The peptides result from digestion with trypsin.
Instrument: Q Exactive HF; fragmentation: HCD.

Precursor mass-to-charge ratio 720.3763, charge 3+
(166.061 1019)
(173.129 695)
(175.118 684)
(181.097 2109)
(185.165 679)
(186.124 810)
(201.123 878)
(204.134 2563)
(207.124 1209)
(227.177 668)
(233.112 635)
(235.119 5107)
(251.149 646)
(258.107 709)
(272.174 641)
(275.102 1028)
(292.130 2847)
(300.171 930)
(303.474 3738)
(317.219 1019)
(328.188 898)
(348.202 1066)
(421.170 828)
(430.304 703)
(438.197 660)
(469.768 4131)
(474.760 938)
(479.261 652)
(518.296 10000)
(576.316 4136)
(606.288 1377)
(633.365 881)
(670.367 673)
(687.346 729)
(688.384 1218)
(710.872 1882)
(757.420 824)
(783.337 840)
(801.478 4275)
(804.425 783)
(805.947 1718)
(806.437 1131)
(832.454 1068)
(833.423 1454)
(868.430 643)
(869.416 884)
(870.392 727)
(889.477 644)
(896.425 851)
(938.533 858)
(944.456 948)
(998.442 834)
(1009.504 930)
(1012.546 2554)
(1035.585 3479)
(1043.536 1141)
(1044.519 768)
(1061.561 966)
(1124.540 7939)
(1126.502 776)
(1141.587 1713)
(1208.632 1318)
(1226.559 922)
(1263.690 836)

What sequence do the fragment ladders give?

The 3+ precursor at m/z 720.3763 corresponds to a neutral mass of 2158.107 Da.

We read the y series from the C-terminus, starting from water plus a proton (19.018):
y2 204.134: +185.116 = tentatively G + K, order unknown
y3 317.219: +113.085 = L/I
y4 430.304: +113.085 = L/I
y6 688.384: +258.080 = tentatively E + E
y7 801.478: +113.094 = L/I
y8 938.533: +137.055 = H
y9 1035.585: +97.052 = P
y11 1263.690: +228.105 = tentatively D + L/I, or E + V, or M + P, or N + N, order unknown
From the end of the y ladder to the whole peptide (MH+): 895.42 = a gap of unknown composition

For the b series, read from the N-terminus and start from a proton (1.007):
b2 292.130: +291.123 = tentatively Q + Y, order unknown
b3 421.170: +129.040 = E
b 783.337: +362.167 = a gap of unknown composition
b 896.425: +113.088 = L/I
b 1009.504: +113.079 = L/I
b 1124.540: +115.036 = D

What the steps support is [291.123]E[362.167]LLDPHL[258.080]LL[185.116]; they leave the rest open. L is written for L/I.

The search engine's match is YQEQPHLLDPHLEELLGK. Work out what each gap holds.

291.123 Da is YQ, whose residues add up to 291.122.
362.167 Da is QPH, whose residues add up to 362.170.
258.080 Da is EE, whose residues add up to 258.085.
185.116 Da is GK, whose residues add up to 185.116.
Calculated mass 2158.106 Da; observed 2158.107 Da.

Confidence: secure
Fragment assignments:
* 204.13 = y2
* 317.22 = y3
* 430.30 = y4
* 688.38 = y6
* 801.48 = y7
* 938.53 = y8
* 469.77 = y8++
* 1035.59 = y9
* 518.30 = y9++
* 1263.69 = y11
* 757.42 = y13++
* 805.95 = y14++
* 292.13 = b2
* 421.17 = b3
* 783.34 = b6
* 896.43 = b7
* 1009.50 = b8
* 1124.54 = b9
* 186.12 = y2-H2O
* 670.37 = y6-H2O
* 275.10 = b2-NH3
* 868.43 = a7
* 207.12 = internal PH-CO
* 227.18 = internal LL
* 235.12 = internal PH
* 251.15 = internal HL
* 258.11 = internal QE
* 348.20 = internal PHL
* 479.26 = internal HLLD
* 576.32 = internal PHLLD
* 606.29 = internal PHLEE